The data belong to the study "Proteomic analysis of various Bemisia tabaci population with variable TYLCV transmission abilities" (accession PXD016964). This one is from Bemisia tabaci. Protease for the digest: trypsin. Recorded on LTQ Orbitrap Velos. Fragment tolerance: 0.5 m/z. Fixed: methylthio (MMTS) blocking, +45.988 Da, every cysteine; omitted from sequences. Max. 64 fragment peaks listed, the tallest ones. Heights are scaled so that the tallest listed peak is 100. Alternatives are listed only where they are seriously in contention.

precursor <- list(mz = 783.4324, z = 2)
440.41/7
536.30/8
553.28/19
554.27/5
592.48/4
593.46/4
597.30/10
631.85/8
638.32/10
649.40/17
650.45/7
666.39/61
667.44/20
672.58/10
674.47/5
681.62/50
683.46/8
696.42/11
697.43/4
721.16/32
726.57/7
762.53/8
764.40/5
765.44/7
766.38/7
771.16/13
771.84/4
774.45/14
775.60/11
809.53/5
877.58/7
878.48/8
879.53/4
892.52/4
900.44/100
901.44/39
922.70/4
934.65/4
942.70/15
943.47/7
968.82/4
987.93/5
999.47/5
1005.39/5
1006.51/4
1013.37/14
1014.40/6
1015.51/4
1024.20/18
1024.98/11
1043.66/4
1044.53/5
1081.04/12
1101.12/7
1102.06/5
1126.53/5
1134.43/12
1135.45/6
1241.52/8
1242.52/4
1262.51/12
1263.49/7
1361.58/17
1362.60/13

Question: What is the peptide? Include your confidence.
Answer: NPLDLIPELEKVW
Certainty: very strong, 99%

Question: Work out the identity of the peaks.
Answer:
y7: 900.44
b6: 666.39
b12 2+: 681.62
y7 isotope: 901.44
b6 isotope: 667.44
b5: 553.28
b12: 1361.58
precursor-H2O 2+: 774.45
y8: 1013.37
b12 isotope: 1362.60
b10: 1134.43
b11: 1262.51
y10: 1241.52
b11 isotope: 1263.49
b10 isotope: 1135.45
y8 isotope: 1014.40
y9: 1126.53
b9: 1005.39
b5 isotope: 554.27
y10 isotope: 1242.52
b9 isotope: 1006.51

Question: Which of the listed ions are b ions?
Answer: b5, b6, b9, b10, b11 and b12.

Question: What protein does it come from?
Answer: Glutathione peroxidase (BEMITA_LOCUS8118, A0A9P0AE20), residues 200 to 212.

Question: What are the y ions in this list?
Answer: y7, y8, y9 and y10.

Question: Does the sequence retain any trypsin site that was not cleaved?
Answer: Total missed: 1 (after K11).